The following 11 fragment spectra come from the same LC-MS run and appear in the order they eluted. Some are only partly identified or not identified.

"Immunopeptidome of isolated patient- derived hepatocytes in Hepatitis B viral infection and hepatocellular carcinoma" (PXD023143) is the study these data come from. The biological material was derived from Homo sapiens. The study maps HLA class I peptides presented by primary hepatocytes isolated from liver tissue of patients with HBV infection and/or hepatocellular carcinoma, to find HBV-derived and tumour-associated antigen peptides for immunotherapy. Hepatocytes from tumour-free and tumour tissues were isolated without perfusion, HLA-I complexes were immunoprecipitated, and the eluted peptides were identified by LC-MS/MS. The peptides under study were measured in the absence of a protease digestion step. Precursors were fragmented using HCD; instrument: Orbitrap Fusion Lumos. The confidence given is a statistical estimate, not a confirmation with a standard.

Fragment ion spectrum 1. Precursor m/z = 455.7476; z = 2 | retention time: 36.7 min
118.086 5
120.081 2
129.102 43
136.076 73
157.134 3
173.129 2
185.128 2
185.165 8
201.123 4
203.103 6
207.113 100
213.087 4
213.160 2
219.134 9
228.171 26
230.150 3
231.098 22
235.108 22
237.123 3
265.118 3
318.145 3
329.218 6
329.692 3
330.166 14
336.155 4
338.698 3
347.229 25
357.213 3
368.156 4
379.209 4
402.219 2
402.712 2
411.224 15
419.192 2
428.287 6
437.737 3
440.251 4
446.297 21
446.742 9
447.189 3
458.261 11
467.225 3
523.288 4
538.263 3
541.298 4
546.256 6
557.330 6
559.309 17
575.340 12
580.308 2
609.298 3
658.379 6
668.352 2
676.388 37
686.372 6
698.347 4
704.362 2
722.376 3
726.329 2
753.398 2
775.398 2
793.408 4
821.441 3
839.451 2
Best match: AYTEVKTV
Confidence: very strong, 99%
Competing matches: none
Calculated mass: 909.4807 Da
Error: -0.1 ppm
Share of listed intensity explained: 77%
Neutral mass: 909.481 Da
What each peak is:
118.086 → y1+
136.076 → Y immonium
201.123 → y2-H2O+
203.103 → int(TE-CO)
207.113 → a2+
213.087 → int(TE-H2O)
219.134 → y2+
228.171 → int(VK)
230.150 → int(KT)
231.098 → int(TE)
235.108 → b2+
237.123 → int(YT-CO)
265.118 → int(YT)
318.145 → b3-H2O+
329.218 → y3-H2O+
329.692 → y6-H2O++
330.166 → int(TEV)
336.155 → b3+
338.698 → y6++
347.229 → y3+
357.213 → int(EVK)
411.224 → y7-H2O++
428.287 → y4-H2O+
446.297 → y4+
446.742 → prec-H2O++
447.189 → b4-H2O+
458.261 → int(TEVK)
546.256 → b5-H2O+
557.330 → y5-H2O+
575.340 → y5+
658.379 → y6-H2O+
676.388 → y6+
775.398 → b7-H2O+
793.408 → b7+
821.441 → y7-H2O+
839.451 → y7+

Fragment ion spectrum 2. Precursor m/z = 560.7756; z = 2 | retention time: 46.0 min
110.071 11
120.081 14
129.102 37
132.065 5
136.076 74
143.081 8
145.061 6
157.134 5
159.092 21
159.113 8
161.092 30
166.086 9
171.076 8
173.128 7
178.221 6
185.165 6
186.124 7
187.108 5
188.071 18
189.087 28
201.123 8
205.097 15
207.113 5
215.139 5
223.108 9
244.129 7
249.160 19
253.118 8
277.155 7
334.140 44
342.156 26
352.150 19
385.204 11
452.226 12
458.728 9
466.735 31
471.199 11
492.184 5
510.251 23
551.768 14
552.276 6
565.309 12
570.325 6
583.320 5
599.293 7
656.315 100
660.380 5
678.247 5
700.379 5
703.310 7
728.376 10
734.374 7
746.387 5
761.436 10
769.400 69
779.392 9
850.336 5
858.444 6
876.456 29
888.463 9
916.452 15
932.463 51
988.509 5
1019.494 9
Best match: TSYLGKEHW
Confidence: very strong, 99%
Competing matches: none
Calculated mass: 1119.5349 Da
Error: +1.5 ppm
Share of listed intensity explained: 69%
Protein match: Pleckstrin homology domain-containing family M member 2 (PLEKHM2, Q8IWE5)
Neutral mass: 1119.537 Da
What each peak is:
110.071 → H immonium
136.076 → Y immonium
159.092 → W immonium
161.092 → a2+
171.076 → b2-H2O+
186.124 → int(GK)
189.087 → b2+
205.097 → y1+
249.160 → int(YL-CO)
277.155 → int(YL)
334.140 → b3-H2O+
342.156 → y2+
352.150 → b3+
385.204 → y6++
452.226 → int(GKEH)
458.728 → b8++
466.735 → y7++
471.199 → y3+
510.251 → y8++
551.768 → prec-H2O++
599.293 → y4+
656.315 → y5+
769.400 → y6+
779.392 → b7+
888.463 → a8+
916.452 → b8+
932.463 → y7+
1019.494 → y8+

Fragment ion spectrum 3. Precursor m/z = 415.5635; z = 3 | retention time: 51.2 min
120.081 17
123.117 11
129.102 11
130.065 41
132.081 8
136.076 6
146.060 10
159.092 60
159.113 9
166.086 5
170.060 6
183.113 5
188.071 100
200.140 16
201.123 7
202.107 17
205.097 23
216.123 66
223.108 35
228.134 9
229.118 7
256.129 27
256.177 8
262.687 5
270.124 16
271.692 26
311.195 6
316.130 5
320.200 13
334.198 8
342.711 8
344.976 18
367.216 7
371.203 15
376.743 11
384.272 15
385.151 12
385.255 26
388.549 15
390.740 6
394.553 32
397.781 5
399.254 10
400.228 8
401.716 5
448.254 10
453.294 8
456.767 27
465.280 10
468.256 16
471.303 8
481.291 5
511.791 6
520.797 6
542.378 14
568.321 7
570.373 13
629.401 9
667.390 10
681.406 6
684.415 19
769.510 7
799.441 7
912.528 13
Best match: RVKSVNLDQW
Confidence: very strong, 99%
Competing matches: none
Calculated mass: 1243.6673 Da
Error: +1.1 ppm
Share of listed intensity explained: 30%
Neutral mass: 1243.669 Da
What each peak is:
120.081 → b2-NH3++
159.092 → W immonium
205.097 → y1+
256.177 → b2+
316.130 → y2-NH3+
334.198 → b6-NH3++
342.711 → b6++
384.272 → b3+
390.740 → b7-NH3++
399.254 → b7++
448.254 → b8-NH3++
453.294 → b4-H2O+
456.767 → b8++
471.303 → b4+
511.791 → b9-H2O++
520.797 → b9++
542.378 → a5+
570.373 → b5+
667.390 → b6-NH3+
684.415 → b6+
912.528 → b8+

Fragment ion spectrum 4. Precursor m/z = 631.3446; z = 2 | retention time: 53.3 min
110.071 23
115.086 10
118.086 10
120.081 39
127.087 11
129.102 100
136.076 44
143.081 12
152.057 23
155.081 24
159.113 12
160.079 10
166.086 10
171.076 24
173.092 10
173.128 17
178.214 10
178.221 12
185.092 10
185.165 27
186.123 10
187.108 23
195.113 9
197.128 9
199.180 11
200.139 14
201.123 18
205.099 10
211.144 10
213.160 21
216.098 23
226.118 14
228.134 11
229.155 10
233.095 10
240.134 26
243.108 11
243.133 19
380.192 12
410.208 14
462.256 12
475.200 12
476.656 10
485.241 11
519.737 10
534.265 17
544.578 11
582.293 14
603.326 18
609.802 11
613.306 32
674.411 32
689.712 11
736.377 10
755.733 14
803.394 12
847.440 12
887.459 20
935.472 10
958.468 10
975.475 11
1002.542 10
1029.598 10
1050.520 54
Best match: MTNQILVEKSV
Confidence: strong, 90%
Competing matches: none
Calculated mass: 1260.6748 Da
Error: -0.1 ppm
Share of listed intensity explained: 11%
Protein match: Carbamoyl-phosphate synthase [ammonia], mitochondrial (CPS1, P31327)
Neutral mass: 1260.675 Da
What each peak is:
118.086 → y1+
187.108 → y2-H2O+
205.099 → a2+
233.095 → b2+
462.256 → y4+
475.200 → b4+
674.411 → y6+
1029.598 → y9+

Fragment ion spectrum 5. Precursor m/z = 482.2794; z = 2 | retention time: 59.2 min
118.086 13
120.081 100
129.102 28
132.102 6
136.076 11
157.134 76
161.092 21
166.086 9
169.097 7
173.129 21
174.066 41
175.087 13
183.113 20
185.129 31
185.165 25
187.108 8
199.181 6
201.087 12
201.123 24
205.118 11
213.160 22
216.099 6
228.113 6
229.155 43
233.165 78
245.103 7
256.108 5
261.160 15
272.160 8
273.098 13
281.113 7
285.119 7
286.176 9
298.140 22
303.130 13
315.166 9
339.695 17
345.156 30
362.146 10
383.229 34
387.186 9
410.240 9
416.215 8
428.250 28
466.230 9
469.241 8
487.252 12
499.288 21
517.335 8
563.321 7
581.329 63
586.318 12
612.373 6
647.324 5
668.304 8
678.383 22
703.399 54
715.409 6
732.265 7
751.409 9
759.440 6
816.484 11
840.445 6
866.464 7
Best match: VLAPEAPPVA
Confidence: moderate, 80%
Competing matches: FLGEKIASV - very weak, 5%
Neutral mass: 962.544 Da
What each peak is for the first candidate:
185.165 → a2+
213.160 → b2+
286.176 → y3+
383.229 → y4+
563.321 → b6-H2O+
581.329 → b6+
678.383 → b7+

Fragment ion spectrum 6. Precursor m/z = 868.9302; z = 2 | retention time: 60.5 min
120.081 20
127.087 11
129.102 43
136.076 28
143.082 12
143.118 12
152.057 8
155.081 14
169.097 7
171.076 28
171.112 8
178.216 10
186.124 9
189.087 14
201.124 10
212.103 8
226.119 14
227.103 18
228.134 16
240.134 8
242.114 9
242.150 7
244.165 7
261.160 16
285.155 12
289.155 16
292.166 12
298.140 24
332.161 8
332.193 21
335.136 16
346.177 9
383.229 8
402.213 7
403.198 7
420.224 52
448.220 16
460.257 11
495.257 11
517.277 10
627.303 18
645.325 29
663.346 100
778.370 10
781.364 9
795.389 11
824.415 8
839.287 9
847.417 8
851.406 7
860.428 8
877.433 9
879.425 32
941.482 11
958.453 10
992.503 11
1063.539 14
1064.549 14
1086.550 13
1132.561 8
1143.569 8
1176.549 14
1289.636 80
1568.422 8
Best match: GLGGYPEAITDPAYKGQ
Confidence: very strong, 99%
Competing matches: none
Calculated mass: 1735.8417 Da
Error: +2.4 ppm
Share of listed intensity explained: 56%
Protein match: Carbamoyl-phosphate synthase [ammonia], mitochondrial (CPS1, P31327)
Neutral mass: 1735.846 Da
What each peak is:
136.076 → Y immonium
143.118 → a2+
169.097 → int(PA)
171.112 → b2+
186.124 → int(KG)
227.103 → int(PE)
228.134 → b3+
285.155 → b4+
292.166 → int(YK)
298.140 → int(PEA)
332.161 → int(PAY)
332.193 → y3+
420.224 → a5+
448.220 → b5+
460.257 → int(PAYK)
495.257 → y4+
517.277 → int(PAYKG)
645.325 → y12++
663.346 → y6+
778.370 → y7+
879.425 → y8+
941.482 → b10-H2O+
992.503 → y9+
1063.539 → y10+
1064.549 → y10+ iso1
1289.636 → y12+

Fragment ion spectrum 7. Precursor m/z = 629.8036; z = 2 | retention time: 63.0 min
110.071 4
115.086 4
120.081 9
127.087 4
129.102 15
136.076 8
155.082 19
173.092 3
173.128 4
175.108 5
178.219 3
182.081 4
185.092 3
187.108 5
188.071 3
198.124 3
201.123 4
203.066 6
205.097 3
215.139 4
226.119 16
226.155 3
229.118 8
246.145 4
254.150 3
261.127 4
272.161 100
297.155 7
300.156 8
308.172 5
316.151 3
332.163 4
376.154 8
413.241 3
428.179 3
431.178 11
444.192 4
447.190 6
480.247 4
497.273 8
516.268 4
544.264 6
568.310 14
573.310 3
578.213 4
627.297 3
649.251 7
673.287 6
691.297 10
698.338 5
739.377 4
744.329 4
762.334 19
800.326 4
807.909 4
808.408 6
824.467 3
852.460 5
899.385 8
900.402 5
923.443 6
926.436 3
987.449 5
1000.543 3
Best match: SDIDLM[Oxidation]APQPGV
Confidence: very strong, 99%
Competing matches: none
Calculated mass: 1257.5911 Da
Error: +1.2 ppm
Share of listed intensity explained: 67%
Protein match: Mitochondrial import receptor subunit TOM6 homolog (TOMM6, Q96B49)
Neutral mass: 1257.593 Da
What each peak is:
127.087 → int(PG-CO)
155.082 → int(PG)
175.108 → y2+
198.124 → int(PQ-CO)
201.123 → int(DI-CO)
203.066 → b2+
226.119 → int(PQ)
229.118 → int(DI)
254.150 → y3-H2O+
261.127 → int(LM[Oxidation])
272.161 → y3+
297.155 → int(APQ)
316.151 → b3+
332.163 → int(LM[Oxidation]A)
376.154 → int(DLM[Oxidation])
431.178 → b4+
444.192 → int(M[Oxidation]APQ)
447.190 → int(DLM[Oxidation]A)
480.247 → y5-NH3+
497.273 → y5+
516.268 → a5+
544.264 → b5+
568.310 → y6+
627.297 → b6-CH4SO+
673.287 → b6-H2O+
691.297 → b6+
698.338 → b7-CH4SO+
744.329 → b7-H2O+
762.334 → b7+
923.443 → b9-CH4SO+
926.436 → y9-NH3+
987.449 → b9+

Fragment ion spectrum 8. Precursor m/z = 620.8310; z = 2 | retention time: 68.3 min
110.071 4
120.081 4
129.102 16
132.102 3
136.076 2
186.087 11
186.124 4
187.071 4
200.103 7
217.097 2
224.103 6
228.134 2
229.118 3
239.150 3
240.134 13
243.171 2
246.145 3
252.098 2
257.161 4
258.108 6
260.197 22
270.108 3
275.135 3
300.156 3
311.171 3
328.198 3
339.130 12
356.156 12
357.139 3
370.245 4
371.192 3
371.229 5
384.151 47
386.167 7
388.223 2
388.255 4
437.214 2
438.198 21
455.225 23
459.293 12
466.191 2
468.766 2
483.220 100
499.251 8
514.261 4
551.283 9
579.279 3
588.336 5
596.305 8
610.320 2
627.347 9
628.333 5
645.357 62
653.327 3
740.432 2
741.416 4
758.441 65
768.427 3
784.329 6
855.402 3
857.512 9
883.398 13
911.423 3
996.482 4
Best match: [Gln->pyro-Glu]-QSANVLGEAQKL
Confidence: very strong, 99%
Competing matches: none
Calculated mass: 1239.6459 Da
Error: +1.2 ppm
Share of listed intensity explained: 74%
Protein match: Immunoglobulin G-binding protein A (spa, P38507)
Neutral mass: 1239.647 Da
What each peak is:
132.102 → y1+
186.087 → int(AN)
187.071 → int(GE)
200.103 → int(AQ)
243.171 → y2-NH3+
252.098 → b3-H2O+
257.161 → int(QK)
258.108 → int(GEA)
260.197 → y2+
270.108 → b3+
300.156 → int(LGE)
328.198 → int(AQK)
356.156 → a4+
370.245 → y3-H2O+
371.192 → int(LGEA)
371.229 → y3-NH3+
384.151 → b4+
386.167 → int(GEAQ)
388.255 → y3+
455.225 → a5+
459.293 → y4+
466.191 → b5-NH3+
483.220 → b5+
579.279 → b6-NH3+
588.336 → y5+
596.305 → b6+
627.347 → y6-H2O+
628.333 → y6-NH3+
645.357 → y6+
653.327 → b7+
740.432 → y7-H2O+
741.416 → y7-NH3+
758.441 → y7+
857.512 → y8+

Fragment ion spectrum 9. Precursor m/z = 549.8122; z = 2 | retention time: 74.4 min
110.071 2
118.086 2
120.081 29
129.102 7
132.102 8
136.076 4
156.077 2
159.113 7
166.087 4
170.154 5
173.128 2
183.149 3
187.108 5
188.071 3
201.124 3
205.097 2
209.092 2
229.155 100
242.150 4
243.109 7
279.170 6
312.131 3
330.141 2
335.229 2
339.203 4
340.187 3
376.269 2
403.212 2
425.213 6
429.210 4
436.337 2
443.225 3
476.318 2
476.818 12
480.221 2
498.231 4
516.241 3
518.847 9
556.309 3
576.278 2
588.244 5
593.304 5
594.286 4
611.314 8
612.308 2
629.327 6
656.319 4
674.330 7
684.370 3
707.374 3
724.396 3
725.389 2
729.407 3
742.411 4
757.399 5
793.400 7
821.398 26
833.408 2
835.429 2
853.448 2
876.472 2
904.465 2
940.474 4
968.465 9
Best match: SVNQSLLQPL
Confidence: very strong, 99%
Competing matches: none
Calculated mass: 1097.6081 Da
Error: +1.6 ppm
Share of listed intensity explained: 47%
Protein match: Keratin, type II cytoskeletal 2 epidermal (KRT2, P35908)
Neutral mass: 1097.610 Da
What each peak is:
132.102 → y1+
159.113 → a2+
173.128 → int(SL-CO)
187.108 → b2+
201.124 → int(SL)
229.155 → y2+
242.150 → int(LQ)
243.109 → int(NQ)
312.131 → int(NQS-H2O)
330.141 → int(NQS)
339.203 → y3-H2O+
340.187 → y3-NH3+
429.210 → b4+
443.225 → int(NQSL)
498.231 → b5-H2O+
516.241 → b5+
611.314 → b6-H2O+
629.327 → b6+
724.396 → b7-H2O+
725.389 → b7-NH3+
742.411 → b7+
853.448 → b8-NH3+

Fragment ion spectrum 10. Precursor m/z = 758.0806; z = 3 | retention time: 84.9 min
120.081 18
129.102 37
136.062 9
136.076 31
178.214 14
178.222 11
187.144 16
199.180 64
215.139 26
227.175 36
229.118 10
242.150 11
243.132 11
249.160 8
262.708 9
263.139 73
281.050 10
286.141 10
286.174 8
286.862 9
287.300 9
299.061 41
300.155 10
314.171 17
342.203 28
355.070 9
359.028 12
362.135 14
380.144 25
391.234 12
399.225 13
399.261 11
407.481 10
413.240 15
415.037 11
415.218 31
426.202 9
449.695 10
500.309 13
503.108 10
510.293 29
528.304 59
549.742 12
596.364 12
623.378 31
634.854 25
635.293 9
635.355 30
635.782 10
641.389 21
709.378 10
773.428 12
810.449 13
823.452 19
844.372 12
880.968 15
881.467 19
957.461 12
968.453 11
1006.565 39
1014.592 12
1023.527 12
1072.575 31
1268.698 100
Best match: LLDAVDTYIPVPARDLEKPF
Confidence: strong, 90%
Competing matches: none
Calculated mass: 2271.2151 Da
Error: +2.1 ppm
Share of listed intensity explained: 47%
Protein match: Elongation factor Tu, mitochondrial (TUFM, P49411)
Neutral mass: 2271.220 Da
What each peak is:
120.081 → F immonium
136.076 → Y immonium
199.180 → a2+
227.175 → b2+
263.139 → y2+
286.141 → int(DAV)
300.155 → int(LDA)
342.203 → b3+
362.135 → int(DTY-H2O)
380.144 → int(DTY)
391.234 → y3+
399.225 → int(LDAV)
413.240 → b4+
634.854 → y11++
635.355 → y11++ iso1
823.452 → y14++
880.968 → y15++
881.467 → y15++ iso1
1023.527 → y18++
1072.575 → y9+
1268.698 → y11+

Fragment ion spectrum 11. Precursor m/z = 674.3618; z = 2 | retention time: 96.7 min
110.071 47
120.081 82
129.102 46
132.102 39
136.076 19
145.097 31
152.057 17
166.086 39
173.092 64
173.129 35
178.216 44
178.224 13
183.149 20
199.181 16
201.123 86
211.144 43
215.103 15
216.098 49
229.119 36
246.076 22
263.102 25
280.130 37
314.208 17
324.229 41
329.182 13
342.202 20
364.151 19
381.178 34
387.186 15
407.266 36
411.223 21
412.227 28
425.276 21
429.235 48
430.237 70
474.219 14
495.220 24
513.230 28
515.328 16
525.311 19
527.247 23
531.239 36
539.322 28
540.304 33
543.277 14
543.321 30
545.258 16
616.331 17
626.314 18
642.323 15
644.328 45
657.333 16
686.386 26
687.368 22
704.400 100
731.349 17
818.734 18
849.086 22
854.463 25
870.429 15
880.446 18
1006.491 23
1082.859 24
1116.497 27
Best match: TAVDSGIPLLTNF
Confidence: very strong, 99%
Competing matches: none
Calculated mass: 1346.7082 Da
Error: +0.6 ppm
Share of listed intensity explained: 40%
Protein match: Carbamoyl-phosphate synthase [ammonia], mitochondrial (CPS1, P31327)
Neutral mass: 1346.709 Da
What each peak is:
120.081 → F immonium
145.097 → a2+
166.086 → y1+
173.092 → b2+
263.102 → y2-NH3+
280.130 → y2+
324.229 → int(IPL)
329.182 → int(LTN)
364.151 → y3-NH3+
381.178 → y3+
387.186 → b4+
425.276 → int(PLLT)
474.219 → b5+
513.230 → b6-H2O+
531.239 → b6+
539.322 → int(PLLTN)
616.331 → a7+
626.314 → b7-H2O+
644.328 → b7+
686.386 → y6-H2O+
687.368 → y6-NH3+
704.400 → y6+
854.463 → b9+